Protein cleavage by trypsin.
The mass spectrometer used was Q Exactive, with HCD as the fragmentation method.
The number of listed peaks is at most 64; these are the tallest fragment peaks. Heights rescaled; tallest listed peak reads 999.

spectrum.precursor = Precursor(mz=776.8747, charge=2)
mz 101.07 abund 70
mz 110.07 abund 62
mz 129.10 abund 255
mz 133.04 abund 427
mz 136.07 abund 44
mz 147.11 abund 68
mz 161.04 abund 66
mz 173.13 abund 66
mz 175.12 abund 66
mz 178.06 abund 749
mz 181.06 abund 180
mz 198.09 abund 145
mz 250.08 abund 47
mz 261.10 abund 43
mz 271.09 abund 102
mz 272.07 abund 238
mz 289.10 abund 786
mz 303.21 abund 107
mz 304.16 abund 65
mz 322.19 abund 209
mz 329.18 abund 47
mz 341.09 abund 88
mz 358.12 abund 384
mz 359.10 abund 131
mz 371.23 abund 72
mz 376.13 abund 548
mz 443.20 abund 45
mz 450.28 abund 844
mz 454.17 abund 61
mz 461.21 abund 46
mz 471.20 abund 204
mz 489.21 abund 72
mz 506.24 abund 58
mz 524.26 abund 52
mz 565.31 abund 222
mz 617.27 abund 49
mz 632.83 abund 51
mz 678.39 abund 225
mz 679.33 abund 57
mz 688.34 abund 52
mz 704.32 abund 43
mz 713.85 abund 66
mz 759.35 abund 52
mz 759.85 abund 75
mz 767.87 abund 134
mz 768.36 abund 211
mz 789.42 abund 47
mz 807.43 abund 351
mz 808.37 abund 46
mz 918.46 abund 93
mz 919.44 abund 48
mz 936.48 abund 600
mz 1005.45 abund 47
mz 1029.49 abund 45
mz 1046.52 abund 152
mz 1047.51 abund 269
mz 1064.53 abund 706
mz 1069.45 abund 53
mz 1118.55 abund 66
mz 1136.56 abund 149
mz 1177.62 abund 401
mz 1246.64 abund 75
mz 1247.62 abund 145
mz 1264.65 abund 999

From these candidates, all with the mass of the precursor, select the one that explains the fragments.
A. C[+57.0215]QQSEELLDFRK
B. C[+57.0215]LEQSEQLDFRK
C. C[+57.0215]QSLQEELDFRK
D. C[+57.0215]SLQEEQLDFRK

C[+57.0215]QSLQEELDFRK, candidate C.

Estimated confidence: 99%
Annotation: y1 = 147.11 | y2 = 303.21 | y3 = 450.28 | y4 = 565.31 | y5 = 678.39 | y6 = 807.43 | y7 = 936.48 | y8 = 1064.53 | y9 = 1177.62 | y10 = 1264.65 | y10^2 = 632.83 | b2 = 289.10 | b3 = 376.13 | b4 = 489.21 | b5 = 617.27 | y1-H2O = 129.10 | y6-H2O = 789.42 | y7-H2O = 918.46 | y7-NH3 = 919.44 | y8-H2O = 1046.52 | y8-NH3 = 1047.51 | y8-NH3^2 = 524.26 | y10-H2O = 1246.64 | y10-NH3 = 1247.62 | y11-NH3^2 = 688.34 | b2-H2O = 271.09 | b2-NH3 = 272.07 | b3-H2O = 358.12 | b3-NH3 = 359.10 | b4-H2O = 471.20 | a1 = 133.04 | a2 = 261.10 | a4 = 461.21 | p-H2O^2 = 767.87 | p-NH3^2 = 768.36 | int(QSL) = 329.18 | Imm-Q = 101.07